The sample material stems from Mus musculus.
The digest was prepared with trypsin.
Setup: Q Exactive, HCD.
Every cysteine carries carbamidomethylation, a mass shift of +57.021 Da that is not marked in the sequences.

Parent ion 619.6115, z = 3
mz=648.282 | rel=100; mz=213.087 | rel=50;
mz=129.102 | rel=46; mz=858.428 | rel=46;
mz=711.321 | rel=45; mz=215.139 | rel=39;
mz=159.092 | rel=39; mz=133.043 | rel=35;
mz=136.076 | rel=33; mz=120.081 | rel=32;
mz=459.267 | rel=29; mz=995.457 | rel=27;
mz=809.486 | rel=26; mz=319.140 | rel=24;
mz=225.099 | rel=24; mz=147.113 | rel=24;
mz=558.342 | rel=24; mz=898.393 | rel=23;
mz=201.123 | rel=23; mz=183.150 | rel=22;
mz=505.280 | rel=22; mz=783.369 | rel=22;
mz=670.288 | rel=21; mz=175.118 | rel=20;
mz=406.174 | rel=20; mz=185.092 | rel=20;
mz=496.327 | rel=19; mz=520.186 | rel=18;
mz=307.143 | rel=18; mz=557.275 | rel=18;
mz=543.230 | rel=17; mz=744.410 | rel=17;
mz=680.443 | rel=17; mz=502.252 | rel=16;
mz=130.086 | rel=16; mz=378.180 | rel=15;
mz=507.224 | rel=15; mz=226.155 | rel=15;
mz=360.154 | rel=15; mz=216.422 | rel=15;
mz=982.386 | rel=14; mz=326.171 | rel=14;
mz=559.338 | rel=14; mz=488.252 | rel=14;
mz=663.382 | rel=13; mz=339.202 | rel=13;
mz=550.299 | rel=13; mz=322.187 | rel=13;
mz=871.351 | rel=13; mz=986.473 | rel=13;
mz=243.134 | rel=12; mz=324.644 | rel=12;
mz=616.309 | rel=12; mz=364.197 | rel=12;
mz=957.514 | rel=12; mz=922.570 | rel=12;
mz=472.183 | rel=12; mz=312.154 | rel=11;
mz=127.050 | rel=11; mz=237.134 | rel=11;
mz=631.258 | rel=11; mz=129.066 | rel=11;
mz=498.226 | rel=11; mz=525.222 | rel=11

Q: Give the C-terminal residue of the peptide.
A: Residue: tyrosine (Y).

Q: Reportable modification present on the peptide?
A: No.

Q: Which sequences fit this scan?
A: KPDFCPLQCPAHSHY (prob. 99%)

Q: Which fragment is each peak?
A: 648.282 is b5, 711.321 is y6, 133.043 is imm(C(cam)), 136.076 is imm(Y), 120.081 is imm(F), 319.140 is y2, 406.174 is y3, 520.186 is internal-PDFC, 543.230 is y4, 226.155 is b2, 360.154 is internal-PDF, 982.386 is y8-17, 488.252 is b4, 339.202 is internal-PLQ, 871.351 is y7, 986.473 is b8, 324.644 is b5^2+, 631.258 is b5-17, 525.222 is y4-18

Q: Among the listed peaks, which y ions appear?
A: y2, y3, y4, y6 and y7.